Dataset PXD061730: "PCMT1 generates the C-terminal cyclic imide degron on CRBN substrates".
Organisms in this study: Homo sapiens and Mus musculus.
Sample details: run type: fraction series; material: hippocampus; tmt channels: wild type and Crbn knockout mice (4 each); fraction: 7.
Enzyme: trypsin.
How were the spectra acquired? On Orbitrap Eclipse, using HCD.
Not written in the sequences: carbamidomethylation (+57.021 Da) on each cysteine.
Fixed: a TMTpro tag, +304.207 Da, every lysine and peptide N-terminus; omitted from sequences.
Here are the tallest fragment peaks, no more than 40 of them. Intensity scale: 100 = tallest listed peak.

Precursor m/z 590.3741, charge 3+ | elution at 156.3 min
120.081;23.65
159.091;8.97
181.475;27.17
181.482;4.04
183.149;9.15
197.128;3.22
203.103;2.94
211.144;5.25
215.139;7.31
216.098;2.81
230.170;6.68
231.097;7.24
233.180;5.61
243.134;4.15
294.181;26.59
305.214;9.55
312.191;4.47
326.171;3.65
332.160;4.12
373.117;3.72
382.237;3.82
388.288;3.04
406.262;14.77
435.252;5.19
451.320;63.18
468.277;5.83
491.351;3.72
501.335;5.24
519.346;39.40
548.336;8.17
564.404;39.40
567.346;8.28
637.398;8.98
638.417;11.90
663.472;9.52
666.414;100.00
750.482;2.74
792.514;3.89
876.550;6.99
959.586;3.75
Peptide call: TLFPLTEVIK
Match confidence: 0.99
Also possible: n/a
Mods: only the fixed ones
Precursor error: +0.5 ppm
Matched intensity: 77%
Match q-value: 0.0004
Protein's organism: Mus musculus
Peak identities:
m/z 120.081: Imm-F
m/z 183.149: int PL-CO
m/z 197.128: int LT-H2O
m/z 203.103: int TE-CO
m/z 211.144: int PL
m/z 215.139: int LT
m/z 231.097: int TE
m/z 294.181: int PLT-H2O
m/z 305.214: whole tag
m/z 312.191: int PLT
m/z 406.262: b1
m/z 451.320: y1
m/z 491.351: a2
m/z 501.335: b2-H2O
m/z 519.346: b2
m/z 564.404: y2
m/z 638.417: a3
m/z 663.472: y3
m/z 666.414: b3
m/z 792.514: y4
m/z 876.550: b5
m/z 959.586: b6-H2O